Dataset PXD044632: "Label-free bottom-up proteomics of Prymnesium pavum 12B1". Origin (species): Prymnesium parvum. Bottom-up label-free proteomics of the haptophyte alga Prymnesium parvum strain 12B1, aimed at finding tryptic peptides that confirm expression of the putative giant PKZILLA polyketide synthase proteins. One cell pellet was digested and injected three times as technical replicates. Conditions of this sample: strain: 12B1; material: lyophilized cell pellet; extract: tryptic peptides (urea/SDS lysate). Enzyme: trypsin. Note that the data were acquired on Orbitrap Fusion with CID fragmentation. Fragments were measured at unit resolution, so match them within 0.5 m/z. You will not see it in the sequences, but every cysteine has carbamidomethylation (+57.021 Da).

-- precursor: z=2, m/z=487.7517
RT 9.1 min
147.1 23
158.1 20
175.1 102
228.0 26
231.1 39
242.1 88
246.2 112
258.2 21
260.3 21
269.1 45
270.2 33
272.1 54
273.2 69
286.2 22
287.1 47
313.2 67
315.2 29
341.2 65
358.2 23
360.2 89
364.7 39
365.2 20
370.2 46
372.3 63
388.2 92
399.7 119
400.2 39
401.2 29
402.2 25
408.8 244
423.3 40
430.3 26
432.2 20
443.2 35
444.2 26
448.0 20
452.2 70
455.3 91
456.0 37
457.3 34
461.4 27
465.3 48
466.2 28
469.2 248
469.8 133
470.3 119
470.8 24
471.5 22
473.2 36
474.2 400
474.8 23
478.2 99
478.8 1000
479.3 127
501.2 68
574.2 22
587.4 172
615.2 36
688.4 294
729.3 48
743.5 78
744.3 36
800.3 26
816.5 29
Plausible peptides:
* ASQTLNNAR | 99%
Theoretical neutral mass: 973.4941 Da
Error: -5.4 ppm
Matched intensity: 58%
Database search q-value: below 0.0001
From protein: Dynein intermediate chain (AB1Y20_011866, A0AB34IHQ3)
Precursor neutral mass: 973.489 Da
Order taken from the database: A1-S2
Identified fragments: y1-NH3 (158.1) | y1 (175.1) | y2 (246.2) | b3-H2O (269.1) | b3 (287.1) | y3 (360.2) | b4-H2O (370.2) | b4 (388.2) | y7-H2O++ (399.7) | y7++ (408.8) | y4-NH3 (457.3) | a5 (473.2) | y4 (474.2) | precursor-H2O++ (478.8) | b5 (501.2) | y5 (587.4) | y6 (688.4) | b7 (729.3) | b8 (800.3) | y7 (816.5)